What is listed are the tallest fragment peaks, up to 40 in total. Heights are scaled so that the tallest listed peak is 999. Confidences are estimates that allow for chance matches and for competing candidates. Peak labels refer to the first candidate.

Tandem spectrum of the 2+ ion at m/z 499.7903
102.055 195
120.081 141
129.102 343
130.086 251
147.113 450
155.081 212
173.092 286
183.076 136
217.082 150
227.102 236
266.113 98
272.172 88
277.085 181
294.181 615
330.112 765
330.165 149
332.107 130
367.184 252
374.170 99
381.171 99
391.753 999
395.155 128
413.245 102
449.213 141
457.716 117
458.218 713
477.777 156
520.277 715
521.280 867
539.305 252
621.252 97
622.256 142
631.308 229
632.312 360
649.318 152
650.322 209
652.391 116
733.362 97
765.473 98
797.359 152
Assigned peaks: y6^2 (391.75); y4-NH3 (539.31); b2 (217.08); b3 (330.17); y5-NH3 (652.39); y6-NH3 (765.47); y2 (272.17)
Interpretation: TDLIQRPR (confidence 90%)
Mods: none
Chemical formula: C42H75N15O13
Theoretical neutral mass: 997.5669 Da
Cleavages seen: 3 of 7
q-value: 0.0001
Neutral mass: 997.566 Da
Order not fixed by the main ion series: T1-D2, I4-R6, P7-R8

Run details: Proteins were cut into peptides with trypsin. The measurements used Orbitrap Exploris 480 as the mass spectrometer and HCD for fragmentation.